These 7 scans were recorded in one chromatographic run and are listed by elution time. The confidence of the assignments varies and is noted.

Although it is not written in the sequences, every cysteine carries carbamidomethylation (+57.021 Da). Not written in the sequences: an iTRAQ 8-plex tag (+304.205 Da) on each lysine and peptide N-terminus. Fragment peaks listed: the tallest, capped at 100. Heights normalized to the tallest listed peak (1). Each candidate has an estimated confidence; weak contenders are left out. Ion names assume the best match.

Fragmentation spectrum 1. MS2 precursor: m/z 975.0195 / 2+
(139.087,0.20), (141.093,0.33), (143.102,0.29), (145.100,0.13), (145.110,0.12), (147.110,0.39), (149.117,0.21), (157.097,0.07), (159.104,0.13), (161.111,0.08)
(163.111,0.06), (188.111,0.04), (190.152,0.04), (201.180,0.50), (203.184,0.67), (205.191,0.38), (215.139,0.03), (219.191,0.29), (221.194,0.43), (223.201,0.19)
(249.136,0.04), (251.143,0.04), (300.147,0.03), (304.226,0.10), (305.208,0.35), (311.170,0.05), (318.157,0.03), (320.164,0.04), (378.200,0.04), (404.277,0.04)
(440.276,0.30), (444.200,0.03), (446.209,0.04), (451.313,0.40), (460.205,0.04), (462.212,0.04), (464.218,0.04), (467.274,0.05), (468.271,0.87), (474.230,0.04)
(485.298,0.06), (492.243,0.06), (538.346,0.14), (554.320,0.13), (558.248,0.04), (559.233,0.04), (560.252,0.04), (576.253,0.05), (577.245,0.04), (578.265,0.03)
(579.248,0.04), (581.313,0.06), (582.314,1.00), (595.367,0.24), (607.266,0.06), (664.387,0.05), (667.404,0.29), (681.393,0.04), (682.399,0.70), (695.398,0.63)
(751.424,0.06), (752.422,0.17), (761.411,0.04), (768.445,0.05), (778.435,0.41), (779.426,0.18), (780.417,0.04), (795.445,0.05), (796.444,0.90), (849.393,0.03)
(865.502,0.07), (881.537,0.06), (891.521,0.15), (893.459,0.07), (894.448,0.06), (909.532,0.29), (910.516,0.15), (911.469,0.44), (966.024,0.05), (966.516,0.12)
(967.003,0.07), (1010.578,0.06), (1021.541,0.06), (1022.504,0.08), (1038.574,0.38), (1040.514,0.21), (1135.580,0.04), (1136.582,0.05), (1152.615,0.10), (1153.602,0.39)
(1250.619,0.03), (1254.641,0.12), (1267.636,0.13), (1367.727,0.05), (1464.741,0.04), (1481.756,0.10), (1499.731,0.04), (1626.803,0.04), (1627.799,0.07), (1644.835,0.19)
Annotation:
451.313 → y1
538.346 → y2
595.367 → y3
682.399 → y4
911.469 → y6
1040.514 → y7
1153.602 → y8
1254.641 → y9
1367.727 → y10
1481.756 → y11
468.271 → b1
582.314 → b2
695.398 → b3
796.444 → b4
909.532 → b5
1038.574 → b6
1152.615 → b7
1267.636 → b8
664.387 → y4-H2O
893.459 → y6-H2O
894.448 → y6-NH3
1022.504 → y7-H2O
1136.582 → y8-NH3
1464.741 → y11-NH3
778.435 → b4-H2O
779.426 → b4-NH3
891.521 → b5-H2O
1021.541 → b6-NH3
1135.580 → b7-NH3
1250.619 → b8-NH3
440.276 → a1
554.320 → a2
667.404 → a3
768.445 → a4
881.537 → a5
1010.578 → a6
966.024 → p-H2O++
966.516 → p-NH3++
215.139 → LT internal
Plausible peptides:
* YNLTLENN(deam)SGSK, near certain
Modified residues: deamidation on N8 | Chemical formula: C70[13C]14H137N21[15N]2O29 | Bond coverage: 11 of 11 | Measured neutral mass: 1948.024 Da

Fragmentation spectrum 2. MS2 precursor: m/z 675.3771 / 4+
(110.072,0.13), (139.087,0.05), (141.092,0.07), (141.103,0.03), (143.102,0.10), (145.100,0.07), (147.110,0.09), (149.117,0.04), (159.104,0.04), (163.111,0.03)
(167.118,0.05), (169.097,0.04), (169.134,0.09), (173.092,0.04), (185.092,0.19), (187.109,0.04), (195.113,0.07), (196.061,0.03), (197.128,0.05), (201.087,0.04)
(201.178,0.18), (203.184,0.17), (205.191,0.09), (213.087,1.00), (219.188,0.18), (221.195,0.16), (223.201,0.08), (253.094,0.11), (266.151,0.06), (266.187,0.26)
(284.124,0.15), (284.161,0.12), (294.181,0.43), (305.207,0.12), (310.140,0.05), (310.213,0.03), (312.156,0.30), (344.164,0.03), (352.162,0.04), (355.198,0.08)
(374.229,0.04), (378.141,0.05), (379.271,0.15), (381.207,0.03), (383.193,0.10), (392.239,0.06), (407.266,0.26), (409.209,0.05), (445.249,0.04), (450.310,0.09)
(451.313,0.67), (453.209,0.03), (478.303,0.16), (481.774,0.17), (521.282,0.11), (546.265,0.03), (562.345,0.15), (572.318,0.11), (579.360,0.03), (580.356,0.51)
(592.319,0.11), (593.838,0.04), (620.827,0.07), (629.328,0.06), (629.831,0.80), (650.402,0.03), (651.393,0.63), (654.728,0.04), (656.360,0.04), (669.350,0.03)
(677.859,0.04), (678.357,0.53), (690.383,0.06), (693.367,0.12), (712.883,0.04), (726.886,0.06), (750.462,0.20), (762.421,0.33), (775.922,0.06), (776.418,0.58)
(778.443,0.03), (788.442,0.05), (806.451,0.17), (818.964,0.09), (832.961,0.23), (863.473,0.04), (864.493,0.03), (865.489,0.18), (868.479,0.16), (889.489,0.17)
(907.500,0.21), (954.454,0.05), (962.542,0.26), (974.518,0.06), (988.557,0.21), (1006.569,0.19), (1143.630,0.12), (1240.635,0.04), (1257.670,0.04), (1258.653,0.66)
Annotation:
451.313 → y1
580.356 → y2
651.393 → y3
750.462 → y4
865.489 → y5
962.542 → y6
481.774 → y6++
392.239 → b1
521.282 → b2
592.319 → b3
693.367 → b4
806.451 → b5
907.500 → b6
1006.569 → b7
1143.630 → b8
572.318 → b8++
1258.653 → b9
629.831 → b9++
678.357 → b10++
726.886 → b11++
776.418 → b12++
832.961 → b13++
868.479 → b14++
974.518 → b16++
562.345 → y2-H2O
788.442 → b5-H2O
889.489 → b6-H2O
988.557 → b7-H2O
1240.635 → b9-H2O
620.827 → b9-H2O++
669.350 → b10-H2O++
141.103 → AP-CO internal
167.118 → PP-CO internal
169.097 → AP internal
169.134 → PV-CO internal
173.092 → AT internal
185.092 → DP-CO internal
195.113 → PP internal
197.128 → PV internal
201.087 → EA internal
213.087 → DP internal
253.094 → HD internal
284.124 → APD internal
294.181 → PPV internal
310.140 → DPP internal
310.213 → PVI internal
312.156 → PDV internal
352.162 → VHD internal
383.193 → APDV internal
407.266 → PPVI internal
409.209 → DPPV internal
453.209 → TVHD internal
478.303 → PPVIA internal
110.072 → imm. H
Plausible peptides:
* SEATLTVHDPPVIAPDVAEK at M+1, near certain
Modified residues: only the fixed ones | Chemical formula: C106[13C]14H197N29[15N]2O38 | Bond coverage: 19 of 19 | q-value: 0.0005 | Measured neutral mass: 2697.479 Da (M+1 peak)

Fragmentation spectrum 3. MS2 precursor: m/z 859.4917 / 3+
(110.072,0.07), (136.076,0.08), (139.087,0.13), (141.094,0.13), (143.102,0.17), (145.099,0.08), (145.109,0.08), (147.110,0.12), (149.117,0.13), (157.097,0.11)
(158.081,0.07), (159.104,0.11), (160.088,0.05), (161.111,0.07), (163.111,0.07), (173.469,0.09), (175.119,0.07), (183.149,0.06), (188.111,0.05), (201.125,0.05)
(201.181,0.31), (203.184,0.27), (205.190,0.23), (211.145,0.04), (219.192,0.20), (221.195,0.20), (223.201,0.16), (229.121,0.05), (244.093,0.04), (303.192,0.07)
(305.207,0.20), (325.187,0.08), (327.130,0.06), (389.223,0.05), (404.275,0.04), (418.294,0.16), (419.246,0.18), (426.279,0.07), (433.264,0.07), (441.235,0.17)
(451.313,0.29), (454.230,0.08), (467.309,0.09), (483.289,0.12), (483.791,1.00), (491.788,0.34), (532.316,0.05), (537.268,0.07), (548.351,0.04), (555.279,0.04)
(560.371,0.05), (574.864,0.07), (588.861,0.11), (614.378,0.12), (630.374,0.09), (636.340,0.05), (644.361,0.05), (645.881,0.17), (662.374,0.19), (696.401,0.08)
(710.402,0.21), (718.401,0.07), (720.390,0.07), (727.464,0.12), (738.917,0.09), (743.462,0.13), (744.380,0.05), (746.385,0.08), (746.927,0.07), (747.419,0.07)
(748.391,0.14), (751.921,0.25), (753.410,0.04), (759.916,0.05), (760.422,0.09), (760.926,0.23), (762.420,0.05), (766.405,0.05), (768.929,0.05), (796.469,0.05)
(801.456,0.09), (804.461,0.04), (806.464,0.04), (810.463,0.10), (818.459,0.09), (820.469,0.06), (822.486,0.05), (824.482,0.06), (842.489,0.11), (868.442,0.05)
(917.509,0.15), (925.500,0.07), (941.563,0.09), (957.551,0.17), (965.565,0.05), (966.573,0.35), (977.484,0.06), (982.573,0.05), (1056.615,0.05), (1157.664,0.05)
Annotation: none made
Plausible peptides: none found
Measured neutral mass: 2575.453 Da

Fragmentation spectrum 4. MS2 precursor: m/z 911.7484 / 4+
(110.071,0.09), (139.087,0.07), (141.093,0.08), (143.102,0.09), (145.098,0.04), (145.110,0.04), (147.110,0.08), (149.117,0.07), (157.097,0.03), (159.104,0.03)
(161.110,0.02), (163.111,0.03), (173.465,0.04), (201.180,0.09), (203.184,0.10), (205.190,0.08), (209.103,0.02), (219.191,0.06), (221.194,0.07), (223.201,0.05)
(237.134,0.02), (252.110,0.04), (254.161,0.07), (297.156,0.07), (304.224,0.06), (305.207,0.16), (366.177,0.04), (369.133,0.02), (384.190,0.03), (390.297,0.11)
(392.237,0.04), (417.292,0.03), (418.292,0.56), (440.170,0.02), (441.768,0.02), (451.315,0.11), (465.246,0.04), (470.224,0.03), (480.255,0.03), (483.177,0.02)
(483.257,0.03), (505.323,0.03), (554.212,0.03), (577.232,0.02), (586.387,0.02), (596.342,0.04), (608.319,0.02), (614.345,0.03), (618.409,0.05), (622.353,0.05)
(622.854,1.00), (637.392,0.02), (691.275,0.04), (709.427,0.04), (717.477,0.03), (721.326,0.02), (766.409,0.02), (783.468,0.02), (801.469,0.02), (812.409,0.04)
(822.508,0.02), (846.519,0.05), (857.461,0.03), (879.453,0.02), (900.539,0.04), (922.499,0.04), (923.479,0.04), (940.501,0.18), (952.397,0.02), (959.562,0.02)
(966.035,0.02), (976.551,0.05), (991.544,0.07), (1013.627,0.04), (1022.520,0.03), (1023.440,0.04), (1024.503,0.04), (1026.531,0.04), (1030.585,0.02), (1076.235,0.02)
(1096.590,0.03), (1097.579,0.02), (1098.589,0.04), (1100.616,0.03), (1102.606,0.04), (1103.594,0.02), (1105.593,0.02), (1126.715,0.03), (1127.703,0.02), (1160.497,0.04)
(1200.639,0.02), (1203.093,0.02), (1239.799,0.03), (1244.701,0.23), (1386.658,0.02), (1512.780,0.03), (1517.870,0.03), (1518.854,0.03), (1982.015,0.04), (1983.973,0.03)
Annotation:
451.315 → y1
637.392 → y2
991.544 → y5
1244.701 → y7
622.854 → y7++
857.461 → y12++
418.292 → b1
586.387 → b3
801.469 → b5
900.539 → b6
1013.627 → b7
1126.715 → b8
1239.799 → b9
614.345 → y7-NH3++
783.468 → b5-H2O
390.297 → a1
157.097 → GV internal
209.103 → HA internal
252.110 → HN internal
254.161 → PR internal
297.156 → PAQ internal
369.133 → HAC internal
440.170 → HACA internal
470.224 → PTGVD internal
480.255 → PRPE internal
483.177 → CAHN internal
483.257 → PAQSV internal
596.342 → PAQSVI internal
110.071 → imm. H
Plausible peptides:
* IPAQSVILLHACAHNPTGVDPRPEQWK at M+1, toss-up
* IPAQSVILLHACAHN(deam)PTGVDPRPEQWK, long shot
A deamidated peptide is hard to tell from a heavier isotope of the unmodified one.
Measured neutral mass: 3642.964 Da (M+1 peak)

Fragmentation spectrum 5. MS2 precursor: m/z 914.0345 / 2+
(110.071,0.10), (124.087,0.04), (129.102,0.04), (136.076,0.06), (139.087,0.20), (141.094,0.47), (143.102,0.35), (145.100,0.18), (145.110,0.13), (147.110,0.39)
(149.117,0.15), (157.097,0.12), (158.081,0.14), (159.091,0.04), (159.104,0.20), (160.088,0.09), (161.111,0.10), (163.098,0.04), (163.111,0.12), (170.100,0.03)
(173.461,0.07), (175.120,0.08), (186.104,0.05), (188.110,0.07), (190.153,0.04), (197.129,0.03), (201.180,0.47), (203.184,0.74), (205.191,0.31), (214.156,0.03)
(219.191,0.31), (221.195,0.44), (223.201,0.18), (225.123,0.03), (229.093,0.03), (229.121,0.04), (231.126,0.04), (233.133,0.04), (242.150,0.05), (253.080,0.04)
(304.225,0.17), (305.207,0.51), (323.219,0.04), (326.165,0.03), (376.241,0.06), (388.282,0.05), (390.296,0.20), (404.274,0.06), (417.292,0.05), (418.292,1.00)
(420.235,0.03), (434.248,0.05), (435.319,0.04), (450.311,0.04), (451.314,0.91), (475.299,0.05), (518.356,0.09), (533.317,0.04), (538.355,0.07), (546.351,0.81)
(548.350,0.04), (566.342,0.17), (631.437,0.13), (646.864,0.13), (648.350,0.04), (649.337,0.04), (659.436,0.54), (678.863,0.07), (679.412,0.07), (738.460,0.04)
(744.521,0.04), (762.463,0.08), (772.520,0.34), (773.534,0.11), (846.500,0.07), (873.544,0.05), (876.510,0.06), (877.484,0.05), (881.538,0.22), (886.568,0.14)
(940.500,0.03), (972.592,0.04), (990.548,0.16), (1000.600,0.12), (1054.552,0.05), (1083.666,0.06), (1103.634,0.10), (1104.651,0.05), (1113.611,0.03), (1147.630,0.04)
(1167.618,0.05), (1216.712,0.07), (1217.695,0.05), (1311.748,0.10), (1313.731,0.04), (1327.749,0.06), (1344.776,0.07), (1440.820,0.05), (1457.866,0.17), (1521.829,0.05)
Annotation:
451.314 → y1
566.342 → y2
679.412 → y3
940.500 → y5
1054.552 → y6
1167.618 → y7
418.292 → b1
546.351 → b2
659.436 → b3
772.520 → b4
886.568 → b5
1000.600 → b6
1147.630 → b7
762.463 → y4-CH4SO
990.548 → y6-CH4SO
1103.634 → y7-CH4SO
1216.712 → y8-CH4SO
1344.776 → y9-CH4SO
1311.748 → b9-CH4SO
390.296 → a1
518.356 → a2
631.437 → a3
744.521 → a4
305.207 → cleaved tag
Plausible peptides:
* IQLINNM(ox)LDK at M+1, near certain
Modified residues: oxidation on M7 | Chemical formula: C66[13C]14H140N20[15N]2O23S | Bond coverage: 9 of 9 | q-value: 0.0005 | Measured neutral mass: 1826.054 Da (M+1 peak)

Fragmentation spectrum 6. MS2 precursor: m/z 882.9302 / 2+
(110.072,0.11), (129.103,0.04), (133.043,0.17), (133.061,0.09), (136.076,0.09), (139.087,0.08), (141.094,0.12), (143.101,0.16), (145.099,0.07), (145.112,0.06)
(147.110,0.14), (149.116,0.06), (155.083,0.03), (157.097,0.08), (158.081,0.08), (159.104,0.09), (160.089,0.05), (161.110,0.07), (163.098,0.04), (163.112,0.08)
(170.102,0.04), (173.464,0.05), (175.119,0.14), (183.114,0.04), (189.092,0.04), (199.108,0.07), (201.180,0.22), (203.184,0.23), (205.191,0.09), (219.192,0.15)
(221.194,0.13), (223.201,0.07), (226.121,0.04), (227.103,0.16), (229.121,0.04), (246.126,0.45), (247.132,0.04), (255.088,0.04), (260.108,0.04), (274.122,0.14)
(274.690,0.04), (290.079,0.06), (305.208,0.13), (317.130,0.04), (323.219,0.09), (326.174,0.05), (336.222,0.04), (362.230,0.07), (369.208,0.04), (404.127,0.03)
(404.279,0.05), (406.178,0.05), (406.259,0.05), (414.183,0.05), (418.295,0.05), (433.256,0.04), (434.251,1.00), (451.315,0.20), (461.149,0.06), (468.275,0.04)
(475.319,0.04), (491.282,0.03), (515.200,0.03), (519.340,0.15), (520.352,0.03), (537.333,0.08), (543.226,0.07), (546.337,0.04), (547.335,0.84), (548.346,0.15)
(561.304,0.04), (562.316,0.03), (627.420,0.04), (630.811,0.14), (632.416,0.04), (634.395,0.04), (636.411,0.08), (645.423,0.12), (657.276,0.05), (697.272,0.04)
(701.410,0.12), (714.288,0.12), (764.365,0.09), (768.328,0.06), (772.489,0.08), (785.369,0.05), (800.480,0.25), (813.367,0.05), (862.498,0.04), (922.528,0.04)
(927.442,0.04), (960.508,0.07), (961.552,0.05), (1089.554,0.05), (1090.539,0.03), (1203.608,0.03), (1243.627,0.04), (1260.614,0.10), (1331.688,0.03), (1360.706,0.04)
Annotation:
133.061 → y1
406.178 → y3
434.251 → b1
547.335 → b2
701.410 → b4
800.480 → b5
960.508 → b6
1089.554 → b7
1203.608 → b8
1260.614 → b9
229.121 → y2-NH3
406.259 → a1
519.340 → a2
772.489 → a5
133.043 → imm. C(cam)
Plausible peptides:
* EIPGVCENGVCIN, near certain
Modified residues: only the fixed ones | Chemical formula: C66[13C]7H121N20[15N]O25S2 | Bond coverage: 10 of 12 | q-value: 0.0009 | Measured neutral mass: 1763.846 Da

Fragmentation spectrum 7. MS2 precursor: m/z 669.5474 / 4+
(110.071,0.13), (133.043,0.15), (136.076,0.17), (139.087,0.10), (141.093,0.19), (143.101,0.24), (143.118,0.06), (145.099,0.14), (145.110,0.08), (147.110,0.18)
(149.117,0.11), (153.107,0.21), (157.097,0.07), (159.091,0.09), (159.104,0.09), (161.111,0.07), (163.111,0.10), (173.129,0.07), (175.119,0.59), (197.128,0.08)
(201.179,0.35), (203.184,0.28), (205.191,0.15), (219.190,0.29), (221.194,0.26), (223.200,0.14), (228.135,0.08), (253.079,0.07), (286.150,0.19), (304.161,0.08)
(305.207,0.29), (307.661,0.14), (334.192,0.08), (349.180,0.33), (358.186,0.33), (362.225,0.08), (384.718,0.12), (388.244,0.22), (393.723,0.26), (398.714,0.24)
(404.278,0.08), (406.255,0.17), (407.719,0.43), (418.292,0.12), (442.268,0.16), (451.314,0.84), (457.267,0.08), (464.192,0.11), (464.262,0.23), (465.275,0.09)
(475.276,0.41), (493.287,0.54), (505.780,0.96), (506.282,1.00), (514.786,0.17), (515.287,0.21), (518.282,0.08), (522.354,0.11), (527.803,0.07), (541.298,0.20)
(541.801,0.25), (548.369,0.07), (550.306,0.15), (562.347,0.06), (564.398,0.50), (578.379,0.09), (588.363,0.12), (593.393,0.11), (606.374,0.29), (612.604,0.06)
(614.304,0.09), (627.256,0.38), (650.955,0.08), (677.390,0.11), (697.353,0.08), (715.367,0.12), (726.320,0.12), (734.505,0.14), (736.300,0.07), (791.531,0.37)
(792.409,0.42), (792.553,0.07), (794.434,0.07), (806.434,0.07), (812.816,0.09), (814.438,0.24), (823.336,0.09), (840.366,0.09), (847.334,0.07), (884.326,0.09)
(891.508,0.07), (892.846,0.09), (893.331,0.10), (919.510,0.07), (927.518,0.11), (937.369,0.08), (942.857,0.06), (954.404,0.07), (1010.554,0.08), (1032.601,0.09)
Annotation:
175.119 → y1
304.161 → y2
464.192 → y3
627.256 → y4
726.320 → y5
840.366 → y6
954.404 → y7
812.816 → y12++
892.846 → y13++
406.255 → b1
493.287 → b2
606.374 → b3
891.508 → b6
286.150 → y2-H2O
823.336 → y6-NH3
937.369 → y7-NH3
884.326 → y13-NH3++
475.276 → b2-H2O
588.363 → b3-H2O
578.379 → a3
133.043 → imm. C(cam)
136.076 → imm. Y
Plausible peptides:
* TSLADVCFVEEQNNVYCER with a potassium ion in place of a proton (+37.956 Da) (unlocalised), very likely
Measured neutral mass: 2674.160 Da

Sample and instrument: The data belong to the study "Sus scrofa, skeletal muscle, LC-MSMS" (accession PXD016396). The sample under study is from Sus scrofa domesticus. Protease used: trypsin. Instrument = Orbitrap Fusion; fragmentation = HCD.